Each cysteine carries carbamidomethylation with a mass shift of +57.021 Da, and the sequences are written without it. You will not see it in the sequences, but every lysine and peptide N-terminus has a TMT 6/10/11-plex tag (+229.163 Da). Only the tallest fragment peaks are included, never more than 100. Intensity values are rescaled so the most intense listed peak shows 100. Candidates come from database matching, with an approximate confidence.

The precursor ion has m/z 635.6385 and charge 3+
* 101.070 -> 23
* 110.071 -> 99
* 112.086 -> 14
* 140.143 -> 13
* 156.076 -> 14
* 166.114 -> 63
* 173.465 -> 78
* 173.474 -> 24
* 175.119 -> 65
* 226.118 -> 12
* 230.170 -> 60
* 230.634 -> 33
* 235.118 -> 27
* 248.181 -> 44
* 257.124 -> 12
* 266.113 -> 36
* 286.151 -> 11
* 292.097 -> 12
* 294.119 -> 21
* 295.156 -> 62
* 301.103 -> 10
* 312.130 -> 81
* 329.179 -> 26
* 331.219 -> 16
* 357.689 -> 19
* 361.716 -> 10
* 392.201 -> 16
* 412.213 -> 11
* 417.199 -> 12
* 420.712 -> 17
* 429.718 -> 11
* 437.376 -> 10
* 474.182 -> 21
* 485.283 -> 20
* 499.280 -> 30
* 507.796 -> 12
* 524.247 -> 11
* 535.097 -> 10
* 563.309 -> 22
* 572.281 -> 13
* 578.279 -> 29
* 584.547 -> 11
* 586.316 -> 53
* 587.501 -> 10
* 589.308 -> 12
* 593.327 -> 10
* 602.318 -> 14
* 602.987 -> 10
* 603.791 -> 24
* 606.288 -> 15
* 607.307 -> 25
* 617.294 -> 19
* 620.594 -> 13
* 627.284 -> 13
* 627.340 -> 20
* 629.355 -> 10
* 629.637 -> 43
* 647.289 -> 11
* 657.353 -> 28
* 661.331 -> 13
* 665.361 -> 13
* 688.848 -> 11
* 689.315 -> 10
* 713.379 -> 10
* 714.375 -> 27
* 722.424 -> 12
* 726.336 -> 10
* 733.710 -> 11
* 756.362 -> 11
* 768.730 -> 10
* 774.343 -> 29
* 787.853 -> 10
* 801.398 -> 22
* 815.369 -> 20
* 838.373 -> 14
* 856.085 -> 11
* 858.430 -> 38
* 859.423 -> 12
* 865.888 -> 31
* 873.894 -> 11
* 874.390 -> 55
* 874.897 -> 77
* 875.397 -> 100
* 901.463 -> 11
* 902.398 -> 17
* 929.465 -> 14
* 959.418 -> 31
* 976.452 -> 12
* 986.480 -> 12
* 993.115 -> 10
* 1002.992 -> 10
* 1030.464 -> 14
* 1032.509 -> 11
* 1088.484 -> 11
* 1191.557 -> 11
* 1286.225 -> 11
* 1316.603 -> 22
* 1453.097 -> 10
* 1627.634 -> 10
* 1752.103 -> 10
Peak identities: 175.119 is y1 | 331.219 is y2 | 166.114 is y2²⁺ | 230.634 is y3²⁺ | 589.308 is y4 | 295.156 is y4²⁺ | 976.452 is y9 | 524.247 is y10²⁺ | 1191.557 is y12 | 774.343 is y18²⁺ | 586.316 is b6 | 657.353 is b7 | 714.375 is b8 | 801.398 is b9 | 858.430 is b10 | 929.465 is b11 | 986.480 is b12 | 1316.603 is b16 | 865.888 is b19²⁺ | 572.281 is y4-NH3 | 286.151 is y4-H2O²⁺ | 815.369 is y7-NH3 | 902.398 is y8-NH3 | 959.418 is y9-NH3 | 1030.464 is y10-NH3 | 629.355 is a7 | 901.463 is a11 | 629.637 is parent-H2O³⁺ | 112.086 is imm. R-NH3 | 230.170 is cleaved tag
Best candidate: GAGGGGAGSGAGSGADEERR (0.99)
Calculated monoisotopic mass: 1903.8935 Da; Mass error: +0.1 ppm; Share of listed intensity explained: 36%; Backbone bonds with an ion: 12 of 19; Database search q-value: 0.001; Organism: Chaetomium thermophilum; Order taken from the database: G1-A2, S13-D16

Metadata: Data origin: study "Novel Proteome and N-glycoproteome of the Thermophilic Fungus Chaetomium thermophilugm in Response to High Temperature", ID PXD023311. The material is from Thermochaetoides thermophila. Sample conditions: strain: CGMCC 3.17990; material: mycelium; medium: CCM medium; time: 3 days growth; temperature: 30, 50 and 55 °C mixed in one TMT set; fraction: 1. For digestion, trypsin was used. Instrument and fragmentation method: Q Exactive Plus, HCD.